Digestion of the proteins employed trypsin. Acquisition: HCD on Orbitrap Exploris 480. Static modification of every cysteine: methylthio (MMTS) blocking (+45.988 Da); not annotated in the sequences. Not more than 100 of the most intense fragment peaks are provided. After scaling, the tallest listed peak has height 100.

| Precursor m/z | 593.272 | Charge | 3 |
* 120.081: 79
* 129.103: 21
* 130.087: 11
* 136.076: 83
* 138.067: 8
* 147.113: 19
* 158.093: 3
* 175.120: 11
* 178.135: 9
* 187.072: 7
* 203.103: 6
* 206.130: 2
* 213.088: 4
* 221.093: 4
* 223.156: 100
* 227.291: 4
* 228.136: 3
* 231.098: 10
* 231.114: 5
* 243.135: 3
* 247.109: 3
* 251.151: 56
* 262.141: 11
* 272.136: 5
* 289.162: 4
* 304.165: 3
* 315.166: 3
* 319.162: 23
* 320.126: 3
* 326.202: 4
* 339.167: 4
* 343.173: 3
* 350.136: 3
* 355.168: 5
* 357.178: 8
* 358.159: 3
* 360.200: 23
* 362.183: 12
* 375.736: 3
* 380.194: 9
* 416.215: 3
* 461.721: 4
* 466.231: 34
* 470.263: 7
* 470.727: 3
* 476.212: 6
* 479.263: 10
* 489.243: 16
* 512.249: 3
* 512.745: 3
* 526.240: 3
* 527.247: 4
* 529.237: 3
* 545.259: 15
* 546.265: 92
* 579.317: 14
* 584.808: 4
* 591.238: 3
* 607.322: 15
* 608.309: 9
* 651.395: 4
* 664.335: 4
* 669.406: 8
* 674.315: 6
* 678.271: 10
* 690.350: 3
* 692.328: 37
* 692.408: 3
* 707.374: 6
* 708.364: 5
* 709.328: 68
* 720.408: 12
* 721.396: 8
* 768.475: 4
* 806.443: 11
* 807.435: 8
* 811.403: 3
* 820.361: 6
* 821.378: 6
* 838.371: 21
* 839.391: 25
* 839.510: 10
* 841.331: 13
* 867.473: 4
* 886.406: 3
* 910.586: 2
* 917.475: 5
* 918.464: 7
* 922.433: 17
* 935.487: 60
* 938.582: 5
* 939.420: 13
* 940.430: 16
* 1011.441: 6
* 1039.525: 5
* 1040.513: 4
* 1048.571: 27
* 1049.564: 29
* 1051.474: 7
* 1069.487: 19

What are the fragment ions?
175.12,y1 +R
289.16,y2 +N
360.20,y3 +A
489.24,y4 +E
546.27,y5 +G
709.33,y6 +Y
355.17,y6++
838.37,y7 +E
939.42,y8 +T
315.17,b3 +KGE
416.22,b4 +T
545.26,b5 +E
692.33,b6 +F
839.39,b7 +F
470.73,b8++ +T
1069.49,b9 +E
158.09,y1-NH3
272.14,y2-NH3
343.17,y3-NH3
529.24,y5-NH3
820.36,y7-H2O
527.25,b5-H2O
674.32,b6-H2O
821.38,b7-H2O
922.43,b8-H2O
461.72,b8-H2O++
1051.47,b9-H2O
526.24,b9-H2O++
664.34,a6
811.40,a7
187.07,internal GE
203.10,internal ET-CO
213.09,internal ET-H2O
221.09,internal YG
231.10,internal ET
350.14,internal EYG
120.08,imm(F)
136.08,imm(Y)

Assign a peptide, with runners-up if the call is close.
KGETEFFTEYGEANR - 0.99